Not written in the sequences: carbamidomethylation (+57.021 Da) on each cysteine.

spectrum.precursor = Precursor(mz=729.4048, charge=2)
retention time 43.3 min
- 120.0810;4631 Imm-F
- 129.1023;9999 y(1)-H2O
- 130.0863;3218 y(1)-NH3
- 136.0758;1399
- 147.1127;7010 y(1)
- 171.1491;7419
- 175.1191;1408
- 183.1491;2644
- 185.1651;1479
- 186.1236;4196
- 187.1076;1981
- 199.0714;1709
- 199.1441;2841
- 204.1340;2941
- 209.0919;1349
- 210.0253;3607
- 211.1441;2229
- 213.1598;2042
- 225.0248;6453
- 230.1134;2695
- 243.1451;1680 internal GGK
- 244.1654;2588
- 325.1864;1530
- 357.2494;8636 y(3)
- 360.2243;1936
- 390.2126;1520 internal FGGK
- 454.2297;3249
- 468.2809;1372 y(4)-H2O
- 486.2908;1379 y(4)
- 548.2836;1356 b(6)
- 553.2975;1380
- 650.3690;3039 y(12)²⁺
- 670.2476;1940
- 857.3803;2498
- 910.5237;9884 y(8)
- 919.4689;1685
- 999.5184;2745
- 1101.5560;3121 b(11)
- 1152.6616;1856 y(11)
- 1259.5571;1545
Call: ASFGGKPEVVEPIK - 90%
Modified residues: none
Calculated monoisotopic mass: 1456.7926 Da
Mass error: +1.7 ppm
Explained intensity: 47%
Bonds covered: 6 of 13
Protein match: Neurexin-4 (PLOB_00044579, A0ABN8PK57)
Position in protein: 987-1000
Species: Porites lobata
Measured neutral mass: 1456.795 Da

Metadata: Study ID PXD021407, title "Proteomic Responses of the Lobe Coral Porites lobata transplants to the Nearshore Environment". The sample was prepared from Porites lobata. The sample: material: coral fragment; extract: host S9 post-mitochondrial protein fraction, tryptic digest. Digested with trypsin. Instrument: Q Exactive, HCD.